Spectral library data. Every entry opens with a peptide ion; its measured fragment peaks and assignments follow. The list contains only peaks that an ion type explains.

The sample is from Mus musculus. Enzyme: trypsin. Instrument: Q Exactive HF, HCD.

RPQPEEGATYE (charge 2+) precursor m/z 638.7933
130.050	8	y1-H2O+
136.076	100	imm(Y)
148.060	16	y1+
212.103	21	GAT-H2O internal
230.114	10	GAT internal
254.161	7	b2+
311.124	28	y2+
382.219	8	b3+
608.311	6	b5+
737.359	6	b6+
794.383	10	b7+
837.418	10	a8+
865.416	16	b8+
938.467	12	a9+
948.454	21	b9-H2O+
966.463	25	b9+
Confidence in the match: 99%